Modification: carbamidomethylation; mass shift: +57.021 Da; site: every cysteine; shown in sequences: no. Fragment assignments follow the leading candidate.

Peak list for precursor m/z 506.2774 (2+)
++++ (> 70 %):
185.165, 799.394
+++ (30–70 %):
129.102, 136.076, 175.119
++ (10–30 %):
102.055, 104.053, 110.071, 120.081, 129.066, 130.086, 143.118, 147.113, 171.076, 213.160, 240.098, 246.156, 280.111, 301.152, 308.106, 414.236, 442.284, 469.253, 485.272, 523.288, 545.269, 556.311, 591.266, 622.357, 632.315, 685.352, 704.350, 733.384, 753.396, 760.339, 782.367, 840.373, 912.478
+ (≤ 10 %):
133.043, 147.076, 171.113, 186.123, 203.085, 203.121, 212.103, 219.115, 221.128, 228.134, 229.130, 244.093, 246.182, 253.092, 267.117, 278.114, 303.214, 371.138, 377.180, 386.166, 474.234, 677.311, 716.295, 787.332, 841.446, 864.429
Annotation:
147.113  y1+ +K
301.152  y3+ +N(-nh3)G
414.236  y4+ +I
485.272  y5+ +A
556.311  y6+ +A
685.352  y7+ +E
799.394  y8+ +N
912.478  y9+ +L
213.160  b2+ +VL
129.102  y1-H2O+
130.086  y1-NH3+
186.123  y2-H2O+
782.367  y8-NH3+
185.165  a2+
386.166  int(NEAA)
102.055  imm. E
Candidates:
* VLNEAAIN(-nh3)GK | fair, 75%
Neutral mass: 1010.540 Da

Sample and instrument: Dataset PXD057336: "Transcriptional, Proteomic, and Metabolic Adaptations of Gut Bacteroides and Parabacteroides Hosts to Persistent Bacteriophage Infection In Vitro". Digestion was done with trypsin. Setup: Orbitrap Exploris 480, HCD.